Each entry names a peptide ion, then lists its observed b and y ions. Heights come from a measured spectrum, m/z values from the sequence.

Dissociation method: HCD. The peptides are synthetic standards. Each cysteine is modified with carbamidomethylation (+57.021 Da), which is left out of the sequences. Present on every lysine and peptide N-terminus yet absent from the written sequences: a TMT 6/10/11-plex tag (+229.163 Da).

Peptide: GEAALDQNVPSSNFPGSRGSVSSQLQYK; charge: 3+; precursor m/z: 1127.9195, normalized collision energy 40
287.192[140] b_1;
376.276[460] y_1;
416.234[610] b_2;
487.271[550] b_3;
539.339[330] y_2;
558.308[850] b_4;
667.398[190] y_3;
671.393[390] b_5;
780.482[130] y_4;
786.419[1000] b_6;
861.970[90] y_14(2+);
908.540[50] y_5;
914.478[310] b_7;
935.505[30] y_15(2+);
992.526[30] y_16(2+);
995.572[60] y_6;
1028.521[740] b_8;
1057.527[20] b_19(2+);
1082.604[130] y_7;
1127.589[250] b_9;
1181.673[40] y_8;
1298.669[40] y_22(2+);
1325.726[60] y_10;
1512.749[30] b_13;
1722.934[30] y_14

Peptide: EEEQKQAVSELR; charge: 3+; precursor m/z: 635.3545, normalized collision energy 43
175.119[830] y_1;
288.203[1000] y_2;
359.213[220] b_1;
417.246[30] y_3;
488.255[160] b_2;
504.278[80] y_4;
551.811[170] b_5(2+);
580.353[20] y_8(2+);
603.346[40] y_5;
615.840[220] b_6(2+);
617.298[120] b_3;
644.383[40] y_9(2+);
651.359[200] b_7(2+);
674.383[60] y_6;
700.893[90] b_8(2+);
708.904[30] y_10(2+);
744.409[70] b_9(2+);
745.357[70] b_4;
773.425[30] y_11(2+);
802.442[50] y_7;
808.930[50] b_10(2+);
865.472[60] b_11(2+)

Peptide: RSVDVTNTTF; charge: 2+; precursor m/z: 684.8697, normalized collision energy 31
166.086[290] y_1;
267.134[490] y_2;
368.182[50] y_3;
386.271[80] b_1;
393.737[100] b_5(2+);
444.261[200] b_6(2+);
473.303[30] b_2;
501.283[1000] b_7(2+);
551.806[960] b_8(2+);
583.272[20] y_5;
602.330[700] b_9(2+);
687.399[830] b_4;
786.467[230] b_5;
887.515[270] b_6;
1001.558[570] b_7;
1102.605[250] b_8;
1203.653[60] b_9

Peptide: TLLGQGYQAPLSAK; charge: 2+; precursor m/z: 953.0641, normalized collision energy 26
331.218[240] b_1;
376.276[410] y_1;
444.302[410] b_2;
447.313[210] y_2;
534.345[300] y_3;
557.386[620] b_3;
614.407[210] b_4;
647.429[30] y_4;
731.417[20] y_12(2+);
742.466[380] b_5;
744.482[1000] y_5;
787.959[40] y_13(2+);
799.488[160] b_6;
815.519[410] y_6;
943.577[240] y_7;
962.551[210] b_7;
1090.609[300] b_8;
1106.641[90] y_8;
1161.646[500] b_9;
1163.662[280] y_9;
1258.699[10] b_10;
1291.721[70] y_10;
1348.742[320] y_11;
1371.783[80] b_11;
1458.815[60] b_12;
1461.826[120] y_12;
1529.853[60] b_13;
1574.910[60] y_13

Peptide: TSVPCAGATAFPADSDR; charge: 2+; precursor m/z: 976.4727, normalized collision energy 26
175.119[270] y_1;
290.146[10] y_2;
331.218[140] b_1;
377.178[480] y_3;
418.250[250] b_2;
492.205[30] y_4;
517.318[1000] b_3;
563.242[10] y_5;
614.371[10] b_4;
660.295[210] y_6;
718.317[70] y_14(2+);
767.851[10] y_15(2+);
774.402[50] b_5;
807.363[60] y_7;
845.439[70] b_6;
878.400[40] y_8;
902.460[30] b_7;
973.497[50] b_8;
979.448[50] y_9;
1074.545[50] b_9;
1107.506[80] y_11;
1145.582[70] b_10;
1178.544[40] y_12;
1292.651[150] b_11;
1338.574[30] y_13;
1435.627[640] y_14;
1534.695[30] y_15;
1575.767[110] b_14;
1621.728[40] y_16;
1777.826[40] b_16